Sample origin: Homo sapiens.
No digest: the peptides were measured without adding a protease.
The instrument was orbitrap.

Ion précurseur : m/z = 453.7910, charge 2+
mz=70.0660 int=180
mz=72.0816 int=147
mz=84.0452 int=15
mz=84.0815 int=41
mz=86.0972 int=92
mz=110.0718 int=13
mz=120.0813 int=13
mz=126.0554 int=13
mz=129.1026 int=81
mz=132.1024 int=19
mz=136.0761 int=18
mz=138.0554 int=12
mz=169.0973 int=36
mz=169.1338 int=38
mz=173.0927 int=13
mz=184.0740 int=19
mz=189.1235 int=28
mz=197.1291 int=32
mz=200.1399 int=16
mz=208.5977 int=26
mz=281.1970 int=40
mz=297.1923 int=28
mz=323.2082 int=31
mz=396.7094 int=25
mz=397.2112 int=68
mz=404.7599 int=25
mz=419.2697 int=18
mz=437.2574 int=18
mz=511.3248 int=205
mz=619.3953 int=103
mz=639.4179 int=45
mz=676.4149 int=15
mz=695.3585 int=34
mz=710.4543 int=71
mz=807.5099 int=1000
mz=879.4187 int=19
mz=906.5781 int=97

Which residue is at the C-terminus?
L/I, that is, leucine or isoleucine.

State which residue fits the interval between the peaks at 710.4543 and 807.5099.
The spacing comes out at 97.0556. That corresponds to proline (P), residue mass 97.0528.

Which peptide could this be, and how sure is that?
VPAKPPKGL (very strong, 99%)

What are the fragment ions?
132.1024 = y1 +L, 189.1235 = y2 +G, 511.3248 = y5 +PPK, 639.4179 = y6 +K, 710.4543 = y7 +A, 807.5099 = y8 +P, 197.1291 = b2 +VP, 169.1338 = a2, 906.5781 = p, 169.0973 = int(PA), 200.1399 = int(AK), 297.1923 = int(PAK), 323.2082 = int(KPP), 619.3953 = int(PAKPPK), 70.0660 = immonium P, 72.0816 = immonium V, 84.0815 = immonium K-NH3, 86.0972 = immonium L/I

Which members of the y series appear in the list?
y1, y2, y5, y6, y7 and y8.

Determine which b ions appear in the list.
b2.

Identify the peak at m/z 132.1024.
The ion y1 gives the peak at m/z 132.1024; it corresponds to the last residue (L), charge 1+.

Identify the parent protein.
2-hydroxyacyl-CoA lyase 2 (ILVBL, A1L0T0), residues 224 to 232.